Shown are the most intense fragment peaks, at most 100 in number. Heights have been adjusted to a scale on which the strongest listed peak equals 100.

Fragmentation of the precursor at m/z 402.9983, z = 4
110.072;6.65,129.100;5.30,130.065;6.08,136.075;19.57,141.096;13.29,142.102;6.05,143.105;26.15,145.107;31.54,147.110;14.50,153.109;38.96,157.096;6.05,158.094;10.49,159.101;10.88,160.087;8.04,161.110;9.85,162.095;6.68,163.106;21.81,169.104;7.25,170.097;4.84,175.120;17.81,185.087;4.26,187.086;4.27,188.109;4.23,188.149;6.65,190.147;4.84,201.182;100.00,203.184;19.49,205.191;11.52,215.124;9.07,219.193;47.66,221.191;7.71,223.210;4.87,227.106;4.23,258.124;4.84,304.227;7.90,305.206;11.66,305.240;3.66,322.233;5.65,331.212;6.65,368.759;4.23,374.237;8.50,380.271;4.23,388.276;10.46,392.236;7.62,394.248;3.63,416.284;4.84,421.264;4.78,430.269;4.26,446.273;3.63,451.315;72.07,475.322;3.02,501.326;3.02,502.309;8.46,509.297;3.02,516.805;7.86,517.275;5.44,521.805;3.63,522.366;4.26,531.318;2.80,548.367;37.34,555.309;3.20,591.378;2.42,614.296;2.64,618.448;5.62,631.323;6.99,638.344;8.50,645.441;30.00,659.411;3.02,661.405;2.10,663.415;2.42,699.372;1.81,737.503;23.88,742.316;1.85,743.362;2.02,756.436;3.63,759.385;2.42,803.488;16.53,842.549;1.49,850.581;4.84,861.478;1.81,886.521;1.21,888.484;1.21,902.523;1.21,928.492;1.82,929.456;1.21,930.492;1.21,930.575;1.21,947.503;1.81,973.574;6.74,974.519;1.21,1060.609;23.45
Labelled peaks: y1 +R 175.120, y3 +GV 331.212, y5 +DA 517.275, y6 +N 631.323, y7 +Q 759.385, b1 +(+304.21)-K(+304.21) 737.503, b2 +I 850.581, y1-NH3 158.094, y6-NH3 614.296
Interpretation: (+304.21)-K(+304.21)IQNDAGVR - probable
Mods: an iTRAQ 8-plex tag on the N-terminus and an iTRAQ 8-plex tag on K1 | Mass error: +4.5 ppm | Cleavages seen: 6 of 8 | Precursor neutral mass: 1607.964 Da

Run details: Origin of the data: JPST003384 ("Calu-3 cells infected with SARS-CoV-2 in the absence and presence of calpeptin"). Biological source: Homo sapiens. The sample: strain: Calu-3; material: cells. Protease: trypsin. Instrument used: TripleTOF 5600.